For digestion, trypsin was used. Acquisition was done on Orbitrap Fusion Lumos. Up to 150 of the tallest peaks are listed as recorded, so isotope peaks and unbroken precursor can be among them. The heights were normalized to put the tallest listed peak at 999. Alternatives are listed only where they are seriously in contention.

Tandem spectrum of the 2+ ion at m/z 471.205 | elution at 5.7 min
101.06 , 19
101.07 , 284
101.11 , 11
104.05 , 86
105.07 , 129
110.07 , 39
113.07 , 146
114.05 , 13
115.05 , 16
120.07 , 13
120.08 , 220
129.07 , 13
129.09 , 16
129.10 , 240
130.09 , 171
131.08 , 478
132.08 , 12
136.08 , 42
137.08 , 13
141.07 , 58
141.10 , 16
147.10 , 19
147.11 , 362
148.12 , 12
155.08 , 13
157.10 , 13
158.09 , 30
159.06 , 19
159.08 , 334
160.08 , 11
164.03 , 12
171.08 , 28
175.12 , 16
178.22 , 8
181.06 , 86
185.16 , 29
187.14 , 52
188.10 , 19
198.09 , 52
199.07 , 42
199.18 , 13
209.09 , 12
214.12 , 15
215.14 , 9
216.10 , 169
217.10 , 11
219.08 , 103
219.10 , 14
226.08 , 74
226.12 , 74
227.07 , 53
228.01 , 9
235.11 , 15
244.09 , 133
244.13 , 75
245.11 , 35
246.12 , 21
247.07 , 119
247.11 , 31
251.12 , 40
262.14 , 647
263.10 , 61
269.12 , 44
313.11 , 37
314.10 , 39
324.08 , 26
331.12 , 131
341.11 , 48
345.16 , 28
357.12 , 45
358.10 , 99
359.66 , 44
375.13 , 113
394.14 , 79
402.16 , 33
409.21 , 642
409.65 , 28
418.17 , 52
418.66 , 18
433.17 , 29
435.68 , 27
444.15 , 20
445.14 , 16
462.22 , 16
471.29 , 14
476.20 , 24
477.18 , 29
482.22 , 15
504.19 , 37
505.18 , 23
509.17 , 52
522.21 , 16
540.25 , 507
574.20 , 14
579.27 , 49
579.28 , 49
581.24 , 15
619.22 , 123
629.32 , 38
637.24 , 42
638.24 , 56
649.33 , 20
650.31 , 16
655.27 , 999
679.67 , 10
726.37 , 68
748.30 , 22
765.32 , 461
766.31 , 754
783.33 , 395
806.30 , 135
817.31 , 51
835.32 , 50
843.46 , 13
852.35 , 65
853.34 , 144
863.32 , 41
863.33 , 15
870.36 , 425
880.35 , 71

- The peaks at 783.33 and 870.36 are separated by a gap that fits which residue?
  The gap equals 87.03 and corresponds to serine (S), which has a residue mass of 87.03.

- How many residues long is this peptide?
  The peptide is 8 residues long.

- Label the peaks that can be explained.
  * 147.11 = y1 +K
* 262.14 = y2 +D
* 409.21 = y3 +F
* 540.25 = y4 +M
* 655.27 = y5 +D
* 783.33 = y6 +Q
* 870.36 = y7 +S
* 435.68 = y7++
* 159.08 = b2 +AS
* 402.16 = b4 +QD
* 129.10 = y1-H2O
* 130.09 = y1-NH3
* 244.13 = y2-H2O
* 245.11 = y2-NH3
* 638.24 = y5-NH3
* 765.32 = y6-H2O
* 766.31 = y6-NH3
* 852.35 = y7-H2O
* 853.34 = y7-NH3
* 141.07 = b2-H2O
* 269.12 = b3-H2O
* 131.08 = a2
* 188.10 = SQ-CO internal
* 198.09 = SQ-H2O internal
* 216.10 = SQ internal
* 219.08 = DM-CO internal
* 235.11 = FD-CO internal
* 244.09 = QD internal
* 247.07 = DM internal
* 263.10 = FD internal
* 313.11 = SQD-H2O internal
* 331.12 = SQD internal
* 375.13 = QDM internal
* 394.14 = DMF internal
* 509.17 = DMFD internal
* 101.07 = imm(Q)
* 101.11 = imm(K)
* 104.05 = imm(M)
* 120.08 = imm(F)
* 132.08 = a2 isotope
* 148.12 = y1 isotope
* 160.08 = b2 isotope
* 217.10 = SQ internal isotope

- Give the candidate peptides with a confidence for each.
  ASQDMFDK
Est. probability: 0.99